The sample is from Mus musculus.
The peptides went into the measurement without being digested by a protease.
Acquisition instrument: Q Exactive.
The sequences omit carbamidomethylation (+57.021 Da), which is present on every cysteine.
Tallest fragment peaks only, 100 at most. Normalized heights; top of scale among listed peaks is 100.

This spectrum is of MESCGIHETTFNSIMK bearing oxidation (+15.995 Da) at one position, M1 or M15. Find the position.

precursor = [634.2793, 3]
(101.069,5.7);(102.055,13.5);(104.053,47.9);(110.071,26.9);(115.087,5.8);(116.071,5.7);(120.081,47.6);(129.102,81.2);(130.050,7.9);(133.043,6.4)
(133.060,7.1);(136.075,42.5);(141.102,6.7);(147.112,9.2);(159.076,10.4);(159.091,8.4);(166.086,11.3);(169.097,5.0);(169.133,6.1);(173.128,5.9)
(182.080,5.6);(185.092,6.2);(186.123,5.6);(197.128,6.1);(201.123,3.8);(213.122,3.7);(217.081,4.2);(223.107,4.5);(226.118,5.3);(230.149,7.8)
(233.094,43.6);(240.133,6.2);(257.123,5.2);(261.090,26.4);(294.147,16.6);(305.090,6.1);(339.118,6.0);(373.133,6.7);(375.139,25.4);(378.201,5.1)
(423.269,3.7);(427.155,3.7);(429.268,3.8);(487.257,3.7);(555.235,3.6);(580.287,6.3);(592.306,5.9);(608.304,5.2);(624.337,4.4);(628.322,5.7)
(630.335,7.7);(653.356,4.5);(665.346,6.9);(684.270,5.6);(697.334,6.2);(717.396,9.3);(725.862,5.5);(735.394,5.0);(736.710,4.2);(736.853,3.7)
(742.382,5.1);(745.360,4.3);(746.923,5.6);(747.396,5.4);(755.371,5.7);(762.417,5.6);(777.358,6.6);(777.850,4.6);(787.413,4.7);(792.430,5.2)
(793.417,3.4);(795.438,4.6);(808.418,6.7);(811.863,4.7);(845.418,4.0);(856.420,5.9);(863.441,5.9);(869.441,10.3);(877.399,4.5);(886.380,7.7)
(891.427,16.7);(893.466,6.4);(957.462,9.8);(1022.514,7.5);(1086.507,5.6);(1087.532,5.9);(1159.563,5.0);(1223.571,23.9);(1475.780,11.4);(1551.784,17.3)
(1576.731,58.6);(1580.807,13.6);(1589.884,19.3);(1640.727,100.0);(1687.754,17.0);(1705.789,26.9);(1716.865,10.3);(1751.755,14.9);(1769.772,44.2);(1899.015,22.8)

The ions b2 at 261.090, y14 at 1640.727 and y15 at 1769.772 fit M15 and not M1. M15 is the site: MESCGIHETTFNSIM[Oxidation]K.

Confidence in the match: 99%
Fragment ions:
| m/z | ion |
|---|---|
| 102.055 | imm. E |
| 104.053 | imm. M |
| 110.071 | imm. H |
| 120.081 | imm. F |
| 129.102 | y1-H2O |
| 133.043 | imm. C(cam) |
| 147.112 | y1 |
| 230.149 | y2-CH4SO |
| 233.094 | a2 |
| 261.090 | b2 |
| 294.147 | y2 |
| 305.090 | int(SCG) |
| 608.304 | y5 |
| 697.334 | y12++ |
| 755.371 | y6 |
| 777.358 | y13++ |
| 811.863 | y14-H2O++ |
| 856.420 | y7 |
| 893.466 | y8-CH4SO |
| 957.462 | y8 |
| 1022.514 | y9-CH4SO |
| 1086.507 | y9 |
| 1159.563 | y10-CH4SO |
| 1223.571 | y10 |
| 1576.731 | y14-CH4SO |
| 1640.727 | y14 |
| 1751.755 | y15-H2O |
| 1769.772 | y15 |